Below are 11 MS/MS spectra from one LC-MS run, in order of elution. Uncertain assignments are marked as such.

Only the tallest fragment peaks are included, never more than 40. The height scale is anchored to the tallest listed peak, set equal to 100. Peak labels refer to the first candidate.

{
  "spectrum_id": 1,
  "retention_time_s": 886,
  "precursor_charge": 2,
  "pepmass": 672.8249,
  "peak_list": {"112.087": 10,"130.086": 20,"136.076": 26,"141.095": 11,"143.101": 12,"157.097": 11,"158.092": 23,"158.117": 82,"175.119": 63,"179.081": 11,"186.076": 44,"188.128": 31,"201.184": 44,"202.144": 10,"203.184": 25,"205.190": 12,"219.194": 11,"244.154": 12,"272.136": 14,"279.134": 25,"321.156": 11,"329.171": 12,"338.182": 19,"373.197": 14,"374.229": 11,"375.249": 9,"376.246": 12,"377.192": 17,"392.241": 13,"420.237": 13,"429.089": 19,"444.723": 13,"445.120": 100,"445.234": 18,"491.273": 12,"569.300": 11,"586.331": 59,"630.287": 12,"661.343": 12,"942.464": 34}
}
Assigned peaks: no assignments
Rank 1: no reliable match

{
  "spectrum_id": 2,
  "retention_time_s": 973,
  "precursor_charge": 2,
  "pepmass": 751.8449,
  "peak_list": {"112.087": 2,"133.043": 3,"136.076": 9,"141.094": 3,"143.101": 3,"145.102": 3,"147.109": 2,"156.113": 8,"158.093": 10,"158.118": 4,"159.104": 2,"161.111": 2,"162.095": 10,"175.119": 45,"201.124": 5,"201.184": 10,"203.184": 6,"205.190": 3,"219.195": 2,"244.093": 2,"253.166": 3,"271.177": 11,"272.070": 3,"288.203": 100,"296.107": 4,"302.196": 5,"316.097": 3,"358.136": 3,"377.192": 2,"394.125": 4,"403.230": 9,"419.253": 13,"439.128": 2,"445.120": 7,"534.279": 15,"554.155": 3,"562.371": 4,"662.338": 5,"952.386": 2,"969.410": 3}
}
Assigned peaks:
R-17 immonium	112.087
C(cam) immonium	133.043
Y immonium	136.076
y1-17	158.093
y1	175.119
int. DQ	244.093
y2-17	271.177
y2	288.203
int. YDD	394.125
y3	403.230
b1	419.253
int. C(cam)YD	439.128
b2	534.279
int. C(cam)YDD	554.155
b3	662.338
y7-17	952.386
y7	969.410
Rank 1: (itraq8)-NDQC(cam)YDDIR, probability 99%
Intensity explained: 71% | Source protein: Coronin (Coro1c, A6J220)

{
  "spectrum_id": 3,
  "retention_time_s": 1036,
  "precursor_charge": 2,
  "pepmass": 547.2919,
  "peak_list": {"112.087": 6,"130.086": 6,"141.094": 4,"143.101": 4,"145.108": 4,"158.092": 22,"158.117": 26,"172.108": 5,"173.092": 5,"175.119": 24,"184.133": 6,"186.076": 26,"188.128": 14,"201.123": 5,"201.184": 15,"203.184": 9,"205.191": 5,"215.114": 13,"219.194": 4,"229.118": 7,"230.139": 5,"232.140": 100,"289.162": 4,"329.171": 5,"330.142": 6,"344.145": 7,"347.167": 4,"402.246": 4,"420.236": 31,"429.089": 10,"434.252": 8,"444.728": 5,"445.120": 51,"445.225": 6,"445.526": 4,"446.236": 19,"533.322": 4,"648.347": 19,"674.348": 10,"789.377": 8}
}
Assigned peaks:
R-17 immonium	112.087
y1-17	158.092
y1	175.119
int. LD-28	201.123
y2-17	215.114
int. LD	229.118
y2	232.140
y3-17	330.142
y3	347.167
b1	420.236
y4	446.236
b2	533.322
b3	648.347
y6	674.348
Rank 1: (itraq8)-DLDVDGR, probability 95%
Intensity explained: 52% | Source protein: Phosphatidylcholine transfer protein (Pctp, P53809)

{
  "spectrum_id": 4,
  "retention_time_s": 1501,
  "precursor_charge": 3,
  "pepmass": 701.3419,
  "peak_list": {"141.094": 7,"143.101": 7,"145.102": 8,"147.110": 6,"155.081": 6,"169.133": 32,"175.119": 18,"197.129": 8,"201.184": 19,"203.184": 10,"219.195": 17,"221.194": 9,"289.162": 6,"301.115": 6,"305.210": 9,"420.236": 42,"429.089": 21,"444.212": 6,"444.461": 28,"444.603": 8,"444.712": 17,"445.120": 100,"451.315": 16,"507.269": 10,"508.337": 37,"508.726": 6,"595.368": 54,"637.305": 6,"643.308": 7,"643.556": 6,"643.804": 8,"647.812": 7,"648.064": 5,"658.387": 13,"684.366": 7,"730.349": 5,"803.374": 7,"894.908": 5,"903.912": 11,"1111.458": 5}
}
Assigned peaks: no assignments
Rank 1: not identified

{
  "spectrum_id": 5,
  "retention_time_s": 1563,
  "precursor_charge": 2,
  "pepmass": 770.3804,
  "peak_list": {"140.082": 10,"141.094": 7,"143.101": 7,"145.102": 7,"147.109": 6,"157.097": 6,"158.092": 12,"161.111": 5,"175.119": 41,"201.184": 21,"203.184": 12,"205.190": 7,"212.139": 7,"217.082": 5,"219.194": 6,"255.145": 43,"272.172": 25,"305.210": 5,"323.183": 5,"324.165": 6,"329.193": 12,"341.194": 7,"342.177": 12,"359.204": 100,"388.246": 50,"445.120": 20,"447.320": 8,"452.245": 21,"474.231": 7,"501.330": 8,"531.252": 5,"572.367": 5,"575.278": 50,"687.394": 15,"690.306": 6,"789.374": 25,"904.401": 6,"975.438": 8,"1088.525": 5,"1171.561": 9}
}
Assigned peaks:
y1-17	158.092
y1	175.119
int. DT	217.082
y2-17	255.145
y2	272.172
tag ion	305.210
y3-18	341.194
y3-17	342.177
y3	359.204
b1	452.245
y4	474.231
b2-64	501.330
b3-64	572.367
y5	575.278
b4-64	687.394
y6	690.306
y7	789.374
y8	904.401
y9	975.438
y10	1088.525
Rank 1: (itraq8)-M(ox)IADVDTDSPR, probability 90%
Intensity explained: 65%

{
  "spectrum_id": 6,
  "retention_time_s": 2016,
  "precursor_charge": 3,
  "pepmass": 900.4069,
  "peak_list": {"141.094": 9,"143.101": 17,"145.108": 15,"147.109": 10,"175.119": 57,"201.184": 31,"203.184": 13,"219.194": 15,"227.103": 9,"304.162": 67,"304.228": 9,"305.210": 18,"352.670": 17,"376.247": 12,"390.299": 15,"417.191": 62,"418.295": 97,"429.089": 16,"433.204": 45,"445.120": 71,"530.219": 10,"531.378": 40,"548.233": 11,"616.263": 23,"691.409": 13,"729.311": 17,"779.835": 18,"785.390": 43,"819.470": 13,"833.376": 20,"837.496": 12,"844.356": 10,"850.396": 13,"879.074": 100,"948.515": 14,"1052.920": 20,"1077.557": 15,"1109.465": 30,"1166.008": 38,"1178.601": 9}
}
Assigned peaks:
y1	175.119
int. PE	227.103
y2	304.162
tag ion	305.210
y5^2	352.670
a1	390.299
y6^2	417.191
b1	418.295
y3	433.204
y4-18	530.219
b2	531.378
y4	548.233
b3	691.409
b4	819.470
y6	833.376
precursor-64^3	879.074
b5	948.515
b6	1077.557
b7	1178.601
Rank 1: (itraq8)-LLC(cam)QEETPEAM(ox)EDERDEER, probability 99%
Intensity explained: 59% | Source protein: U6 small nuclear RNA (adenine-(43)-N(6))-methyltransferase (Mettl16, D3Z9M1)

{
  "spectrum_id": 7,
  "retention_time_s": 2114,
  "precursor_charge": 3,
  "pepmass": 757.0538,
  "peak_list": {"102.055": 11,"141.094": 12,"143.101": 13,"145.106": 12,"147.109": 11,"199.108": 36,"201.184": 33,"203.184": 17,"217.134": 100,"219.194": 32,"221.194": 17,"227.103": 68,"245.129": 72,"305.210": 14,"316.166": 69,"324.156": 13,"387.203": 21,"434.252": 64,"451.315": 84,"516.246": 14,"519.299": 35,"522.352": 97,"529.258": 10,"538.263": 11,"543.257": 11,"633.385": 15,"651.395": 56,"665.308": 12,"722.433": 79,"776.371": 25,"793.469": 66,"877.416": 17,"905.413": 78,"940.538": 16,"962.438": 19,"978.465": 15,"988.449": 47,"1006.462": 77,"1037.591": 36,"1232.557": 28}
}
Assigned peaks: no assignments
Rank 1: no peptide assigned

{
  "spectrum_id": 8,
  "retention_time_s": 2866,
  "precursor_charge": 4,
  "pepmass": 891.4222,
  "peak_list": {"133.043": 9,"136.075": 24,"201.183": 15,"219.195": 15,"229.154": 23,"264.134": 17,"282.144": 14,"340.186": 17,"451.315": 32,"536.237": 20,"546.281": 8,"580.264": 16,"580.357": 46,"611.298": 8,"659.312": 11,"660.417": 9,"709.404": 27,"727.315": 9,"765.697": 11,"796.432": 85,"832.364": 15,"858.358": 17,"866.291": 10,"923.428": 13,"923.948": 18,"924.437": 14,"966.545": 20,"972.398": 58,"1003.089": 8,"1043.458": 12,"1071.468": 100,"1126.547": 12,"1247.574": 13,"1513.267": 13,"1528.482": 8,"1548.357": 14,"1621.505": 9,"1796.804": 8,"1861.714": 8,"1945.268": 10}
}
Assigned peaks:
C(cam) immonium	133.043
Y immonium	136.075
int. PLE	340.186
y1	451.315
int. PTTVF	546.281
b2	580.264
y2	580.357
y3	709.404
y4	796.432
b4	858.358
y13^2	923.428
y6	966.545
b5	972.398
a6	1043.458
b6	1071.468
y7	1126.547
Rank 1: (itraq8)-C(cam)DYDNVPTTVFTPLEYGC(cam)C(cam)GLSEEK(itraq8), probability 90%
Intensity explained: 62% | Source protein: Thioredoxin reductase 1, cytoplasmic (Txnrd1, O89049)

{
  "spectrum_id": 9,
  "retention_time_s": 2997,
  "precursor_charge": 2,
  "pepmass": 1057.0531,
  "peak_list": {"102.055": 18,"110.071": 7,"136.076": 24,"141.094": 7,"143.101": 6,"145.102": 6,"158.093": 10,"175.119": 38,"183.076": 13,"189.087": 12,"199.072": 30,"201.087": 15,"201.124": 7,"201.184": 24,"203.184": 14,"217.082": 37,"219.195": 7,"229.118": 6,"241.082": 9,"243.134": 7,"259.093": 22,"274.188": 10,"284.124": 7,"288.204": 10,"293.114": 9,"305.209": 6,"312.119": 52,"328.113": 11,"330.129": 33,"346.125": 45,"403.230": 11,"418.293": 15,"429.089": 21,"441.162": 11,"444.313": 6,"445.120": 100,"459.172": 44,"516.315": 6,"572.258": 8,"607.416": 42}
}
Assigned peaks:
E immonium	102.055
Y immonium	136.076
y1-17	158.093
y1	175.119
b2-18	183.076
b2	201.087
tag ion	305.209
b3-18	312.119
int. SEE-18	328.113
b3	330.129
int. SEE	346.125
b4-18	441.162
b4	459.172
b5	572.258
y2	607.416
Rank 1: (ac)-ASEELYEVESIVDK(itraq8)R, probability 85%
Intensity explained: 48% | Source protein: Isoform 2 of Chromodomain Y-like protein (Cdyl, Q6AYK9-2)

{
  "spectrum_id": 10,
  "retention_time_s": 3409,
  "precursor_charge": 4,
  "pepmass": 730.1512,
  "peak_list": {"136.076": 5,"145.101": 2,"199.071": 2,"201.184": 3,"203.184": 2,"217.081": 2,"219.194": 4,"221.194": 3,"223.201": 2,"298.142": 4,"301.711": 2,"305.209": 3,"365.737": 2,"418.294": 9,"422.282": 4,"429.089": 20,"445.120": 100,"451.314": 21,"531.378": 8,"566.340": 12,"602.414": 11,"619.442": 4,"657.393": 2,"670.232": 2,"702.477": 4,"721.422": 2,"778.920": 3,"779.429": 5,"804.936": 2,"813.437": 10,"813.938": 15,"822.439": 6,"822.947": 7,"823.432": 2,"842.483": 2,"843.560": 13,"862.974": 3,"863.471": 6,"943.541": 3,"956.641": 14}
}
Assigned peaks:
Y immonium	136.076
tag ion	305.209
b1	418.294
y1	451.314
b2	531.378
y2	566.340
b3	602.414
y4	842.483
b5	843.560
y5	943.541
b6	956.641
Rank 1: (itraq8)-LLAQLLGTSEEDSVVDTIYDK(itraq8), probability 90%
Intensity explained: 31% | Source protein: MYG1 exonuclease (Myg1, Q641W2)

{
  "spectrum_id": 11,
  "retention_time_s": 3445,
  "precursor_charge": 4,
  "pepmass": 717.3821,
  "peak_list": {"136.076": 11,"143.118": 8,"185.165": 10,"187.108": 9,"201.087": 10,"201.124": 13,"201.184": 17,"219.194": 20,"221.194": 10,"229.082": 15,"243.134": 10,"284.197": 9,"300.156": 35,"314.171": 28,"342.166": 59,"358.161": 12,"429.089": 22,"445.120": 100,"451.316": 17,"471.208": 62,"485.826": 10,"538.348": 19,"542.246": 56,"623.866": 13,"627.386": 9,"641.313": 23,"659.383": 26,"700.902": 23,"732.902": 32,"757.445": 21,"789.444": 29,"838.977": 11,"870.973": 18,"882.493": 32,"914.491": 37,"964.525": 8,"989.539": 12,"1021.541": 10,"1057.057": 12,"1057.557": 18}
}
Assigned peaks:
Y immonium	136.076
int. VS	187.108
a2	201.087
b2	229.082
int. LE	243.134
int. AVL	284.197
int. EAV	300.156
a3	314.171
b3	342.166
int. DLE	358.161
y1	451.316
b4	471.208
y3^2	485.826
y2	538.348
b5	542.246
y5^2	623.866
y6-64^2	627.386
b6	641.313
y6^2	659.383
y7-64^2	700.902
y7^2	732.902
y8-64^2	757.445
y8^2	789.444
y9-64^2	838.977
y9^2	870.973
y10-64^2	882.493
y10^2	914.491
y12-64^2	989.539
y12^2	1021.541
y13^2	1057.057
y13^2 isotope	1057.557
Rank 1: (ac)-ADLEAVLADVSYLM(ox)AM(ox)EK(itraq8)SK(itraq8), probability 99%
Intensity explained: 77%

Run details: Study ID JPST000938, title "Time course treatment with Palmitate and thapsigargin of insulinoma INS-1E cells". The sample material stems from Rattus rattus. The sample: material: INS-1E insulinoma cells; strain: INS-1E. The enzyme used for digestion was trypsin. Tandem mass spectra were obtained on LTQ Orbitrap Velos by means of HCD fragmentation.